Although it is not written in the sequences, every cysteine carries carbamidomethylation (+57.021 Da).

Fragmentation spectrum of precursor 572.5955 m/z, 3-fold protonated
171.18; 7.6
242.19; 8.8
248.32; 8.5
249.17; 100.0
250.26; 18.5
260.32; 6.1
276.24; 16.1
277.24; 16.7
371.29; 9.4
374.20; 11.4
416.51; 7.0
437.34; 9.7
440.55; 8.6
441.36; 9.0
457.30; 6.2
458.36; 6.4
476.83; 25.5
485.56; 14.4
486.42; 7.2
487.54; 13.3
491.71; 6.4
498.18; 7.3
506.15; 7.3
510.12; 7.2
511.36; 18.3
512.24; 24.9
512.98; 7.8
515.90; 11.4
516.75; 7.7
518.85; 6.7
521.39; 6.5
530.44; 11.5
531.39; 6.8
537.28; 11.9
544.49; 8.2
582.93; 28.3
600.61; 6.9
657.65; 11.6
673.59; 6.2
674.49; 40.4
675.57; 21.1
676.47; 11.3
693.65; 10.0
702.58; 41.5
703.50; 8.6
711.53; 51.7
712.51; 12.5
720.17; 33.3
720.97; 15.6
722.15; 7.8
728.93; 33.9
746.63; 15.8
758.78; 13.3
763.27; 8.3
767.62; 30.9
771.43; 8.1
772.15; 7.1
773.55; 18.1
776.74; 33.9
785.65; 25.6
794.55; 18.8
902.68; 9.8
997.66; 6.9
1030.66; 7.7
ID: YICDHQDALSSKLK, carrying a calcium ion in place of two protons (+37.947 Da) at an undetermined site, fairly confident, 90%
Neutral mass: 1714.765 Da
Fragment annotation: y2 260.32, y7 746.63, y7^2 374.20, y10^2 582.93, b2 277.24, b3 437.34, b8^2 521.39, b12^2 728.93, b13^2 785.65, y2-18 242.19, y3-17 371.29, y4-18 457.30, y4-17 458.36, y5-18 544.49, y12-18^2 711.53, b7-18^2 476.83, a2 249.17, y12^2 or b12-18^2 720.17, y13^2 or b13-18^2 776.74

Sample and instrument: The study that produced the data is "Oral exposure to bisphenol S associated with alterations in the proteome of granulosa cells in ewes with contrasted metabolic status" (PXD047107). Taxonomy: Ovis aries. Conditions of this sample: strain: Ile-de-France; material: granulosa cells from preovulatory follicles; fraction: gel band 2. The peptides come from proteins digested with trypsin. Measurements were performed with LTQ Orbitrap Velos as the instrument. Fragments were measured at unit resolution, so match them within 0.5 m/z.